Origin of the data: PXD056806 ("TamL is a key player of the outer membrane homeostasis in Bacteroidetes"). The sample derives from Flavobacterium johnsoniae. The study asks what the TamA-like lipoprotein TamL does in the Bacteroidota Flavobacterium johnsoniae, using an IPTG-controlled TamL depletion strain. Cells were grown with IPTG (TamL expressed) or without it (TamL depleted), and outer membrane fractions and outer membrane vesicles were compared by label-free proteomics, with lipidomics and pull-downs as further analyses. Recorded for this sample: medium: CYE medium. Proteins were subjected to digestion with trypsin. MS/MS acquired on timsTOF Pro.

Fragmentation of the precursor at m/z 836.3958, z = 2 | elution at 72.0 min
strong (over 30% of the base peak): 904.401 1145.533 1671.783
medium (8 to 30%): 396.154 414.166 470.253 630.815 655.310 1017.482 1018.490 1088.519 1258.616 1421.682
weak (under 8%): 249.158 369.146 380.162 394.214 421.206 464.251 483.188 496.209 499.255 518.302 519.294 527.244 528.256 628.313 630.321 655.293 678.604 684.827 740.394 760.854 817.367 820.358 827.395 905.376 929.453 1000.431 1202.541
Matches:
1. YSYLGAISSEMHWK (about even, 50%)
2. YSYLGALSSEMHWK (about even, 50%)
Measured neutral mass: 1670.777 Da
Peak assignments for the leading candidate:
| m/z | ion |
|---|---|
| 396.154 | b3-H2O |
| 414.166 | b3 |
| 421.206 | SYLG internal |
| 470.253 | y3 |
| 499.255 | a4 |
| 527.244 | b4 |
| 655.310 | b6 |
| 817.367 | y6 |
| 827.395 | precursor-H2O++ |
| 904.401 | y7 |
| 1017.482 | y8 |
| 1088.519 | y9 |
| 1145.533 | y10 |
| 1202.541 | b11 |
| 1258.616 | y11 |
| 1421.682 | y12 |
| 1671.783 | precursor |